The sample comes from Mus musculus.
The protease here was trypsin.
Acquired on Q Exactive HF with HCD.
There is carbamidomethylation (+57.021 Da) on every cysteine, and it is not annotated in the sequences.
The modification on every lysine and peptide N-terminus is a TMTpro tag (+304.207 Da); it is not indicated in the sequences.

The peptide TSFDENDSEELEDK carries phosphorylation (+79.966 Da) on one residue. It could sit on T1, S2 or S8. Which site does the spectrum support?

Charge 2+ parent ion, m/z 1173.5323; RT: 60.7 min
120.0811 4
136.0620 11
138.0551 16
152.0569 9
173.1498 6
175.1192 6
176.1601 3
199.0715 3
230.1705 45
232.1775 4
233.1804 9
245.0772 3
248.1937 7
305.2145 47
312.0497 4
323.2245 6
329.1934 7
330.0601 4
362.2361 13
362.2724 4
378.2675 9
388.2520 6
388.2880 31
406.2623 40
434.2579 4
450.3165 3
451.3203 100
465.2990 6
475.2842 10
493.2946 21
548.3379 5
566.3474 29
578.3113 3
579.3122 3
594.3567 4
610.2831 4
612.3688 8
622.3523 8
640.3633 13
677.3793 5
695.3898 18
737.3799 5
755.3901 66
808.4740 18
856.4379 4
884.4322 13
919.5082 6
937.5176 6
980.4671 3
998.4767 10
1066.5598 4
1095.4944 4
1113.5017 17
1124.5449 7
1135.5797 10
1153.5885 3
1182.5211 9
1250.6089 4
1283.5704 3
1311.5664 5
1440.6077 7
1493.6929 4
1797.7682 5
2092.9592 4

There is a fit between b2 at 493.2946, b4 at 755.3901 and b7 at 1113.5017 and S8, and none between b2 at 493.2946, b4 at 755.3901 and b7 at 1113.5017 and S2. On the basis of b1 at 406.2623, b2 at 493.2946 and b4 at 755.3901, the site that fits is S8, not T1. The site of modification is S8; the peptide is TSFDENDS[+79.9663]EELEDK.

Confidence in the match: 0.99
Fragment annotation: 451.3203 (y1), 755.3901 (b4), 305.2145 (cleaved tag), 406.2623 (b1), 566.3474 (y2), 493.2946 (b2), 808.4740 (y4), 695.3898 (y3), 1113.5017 (b7), 884.4322 (b5), 640.3633 (b3), 1135.5797 (y7-H3PO4), 998.4767 (b6), 475.2842 (b2-H2O), 378.2675 (a1), 1182.5211 (b8-H3PO4), 622.3523 (b3-H2O), 612.3688 (a3), 1124.5449 (precursor-H3PO4 2+), 1440.6077 (b10-H3PO4), 937.5176 (y5), 919.5082 (y5-H2O), 465.2990 (a2), 1311.5664 (b9-H3PO4), 677.3793 (y3-H2O), 737.3799 (b4-H2O), 1797.7682 (b13-H3PO4), 548.3379 (y2-H2O), 1250.6089 (y8-H3PO4), 1493.6929 (y10-H3PO4), 120.0811 (immonium F), 856.4379 (a5), 1066.5598 (y6), 1095.4944 (b7-H2O), 980.4671 (b6-H2O), 245.0772 (internal-DE)